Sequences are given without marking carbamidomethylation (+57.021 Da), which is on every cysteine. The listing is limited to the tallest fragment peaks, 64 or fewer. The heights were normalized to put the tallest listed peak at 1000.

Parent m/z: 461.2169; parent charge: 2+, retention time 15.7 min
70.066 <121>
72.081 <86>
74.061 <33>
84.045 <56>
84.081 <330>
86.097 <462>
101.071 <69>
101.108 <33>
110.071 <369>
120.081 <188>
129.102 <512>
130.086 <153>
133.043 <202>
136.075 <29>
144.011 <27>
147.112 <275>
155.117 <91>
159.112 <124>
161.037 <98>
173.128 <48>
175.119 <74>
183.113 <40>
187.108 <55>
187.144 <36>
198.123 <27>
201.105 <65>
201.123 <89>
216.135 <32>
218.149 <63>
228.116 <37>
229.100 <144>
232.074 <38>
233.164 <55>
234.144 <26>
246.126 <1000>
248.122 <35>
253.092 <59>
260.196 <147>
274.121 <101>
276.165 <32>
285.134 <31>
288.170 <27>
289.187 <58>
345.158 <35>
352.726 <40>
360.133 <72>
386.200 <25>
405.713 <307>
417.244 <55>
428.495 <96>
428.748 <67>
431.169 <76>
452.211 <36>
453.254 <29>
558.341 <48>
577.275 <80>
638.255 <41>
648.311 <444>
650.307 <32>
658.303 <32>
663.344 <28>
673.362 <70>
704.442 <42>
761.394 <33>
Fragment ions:
- 147.112: y1 +K
- 218.149: y2 +A
- 289.187: y3 +A
- 417.244: y4 +Q
- 577.275: y5 +C
- 648.311: y6 +A
- 761.394: y7 +I
- 274.121: b2 +CI
- 345.158: b3 +A
- 129.102: y1-H2O
- 130.086: y1-NH3
- 201.123: y2-NH3
- 133.043: a1
- 246.126: a2
- 452.211: p-H2O^2+
- 232.074: int AC
- 360.133: int ACQ
- 431.169: int ACQA
- 84.045: imm Q-NH3
- 84.081: imm K-NH3
- 86.097: imm L/I
- 101.071: imm Q
- 101.108: imm K
Candidate: CIACQAAK (firm, 99%)
Mods: only the fixed ones | Chemical formula: C36H64N12O12S2 | Monoisotopic mass: 920.4208 Da | Precursor mass error: -1.7 ppm | Intensity explained: 59% | Cleavages seen: 7 of 7 | Neutral mass: 920.419 Da

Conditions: Sampled organism(s): Homo sapiens. Experimental condition: strain: K562; treatment: none (nuclear proteome); extract: nuclear extract, FASP digest; method: label-free, SAX fractionation; fraction: SAX pH 11. The sample was digested using trypsin. Ions fragmented via HCD.